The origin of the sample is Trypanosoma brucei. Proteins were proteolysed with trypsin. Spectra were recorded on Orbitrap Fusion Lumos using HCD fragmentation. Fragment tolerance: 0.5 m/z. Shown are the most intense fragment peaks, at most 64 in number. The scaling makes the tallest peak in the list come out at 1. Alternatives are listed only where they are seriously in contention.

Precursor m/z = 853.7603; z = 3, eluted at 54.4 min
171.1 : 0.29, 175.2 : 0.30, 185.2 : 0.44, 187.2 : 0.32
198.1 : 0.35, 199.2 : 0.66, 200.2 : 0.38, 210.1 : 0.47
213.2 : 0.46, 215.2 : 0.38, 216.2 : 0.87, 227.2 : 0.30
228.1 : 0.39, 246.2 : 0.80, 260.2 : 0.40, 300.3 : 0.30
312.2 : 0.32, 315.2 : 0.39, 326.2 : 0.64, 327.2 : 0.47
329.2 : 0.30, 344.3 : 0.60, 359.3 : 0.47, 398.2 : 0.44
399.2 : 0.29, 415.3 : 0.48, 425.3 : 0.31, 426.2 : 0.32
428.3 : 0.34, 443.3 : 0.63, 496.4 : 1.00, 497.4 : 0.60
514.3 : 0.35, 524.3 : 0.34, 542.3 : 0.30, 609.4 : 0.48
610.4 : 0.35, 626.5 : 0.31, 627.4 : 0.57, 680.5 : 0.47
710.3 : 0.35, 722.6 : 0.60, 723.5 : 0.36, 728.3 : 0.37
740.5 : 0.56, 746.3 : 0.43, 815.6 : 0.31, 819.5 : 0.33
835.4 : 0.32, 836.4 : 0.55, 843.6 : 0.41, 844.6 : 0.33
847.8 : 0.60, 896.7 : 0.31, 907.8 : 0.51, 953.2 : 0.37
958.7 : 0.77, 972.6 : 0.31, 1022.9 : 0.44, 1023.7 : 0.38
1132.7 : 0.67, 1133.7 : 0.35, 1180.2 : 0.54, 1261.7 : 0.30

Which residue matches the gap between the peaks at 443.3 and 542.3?
A residue mass of 99.1, that of valine (V), matches the observed gap of 99.0.

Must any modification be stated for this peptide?
Yes, it bears carbamidomethylation on C15.

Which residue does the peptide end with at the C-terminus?
That is lysine (K).

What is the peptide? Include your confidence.
AGSQVVLLGEDDNEC[Carbamidomethyl]EYALHVIK (confidence 99%)

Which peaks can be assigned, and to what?
b3: 216.2
y2: 260.2
b4: 344.3
y3: 359.3
b5-H2O: 425.3
b5: 443.3
y4: 496.4
b6: 542.3
y5: 609.4
y6: 680.5
y7: 843.6
prec-H2O+++: 847.8
y15++: 896.7
y16++: 953.2
y8: 972.6
y9: 1132.7
y9 iso1: 1133.7
y10: 1261.7

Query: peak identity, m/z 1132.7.
m/z 1132.7, ion y9, the last 9 residues (CEYALHVIK), charge 1+.

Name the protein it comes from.
Enoyl-CoA hydratase/Enoyl-CoA isomerase/3-hydroxyacyl-CoA dehydrogenase, putative (28H13.415, Q586V7), residues 372 to 394.

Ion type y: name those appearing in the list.
y2, y3, y4, y5, y6, y7, y8, y9, y10, y15 and y16.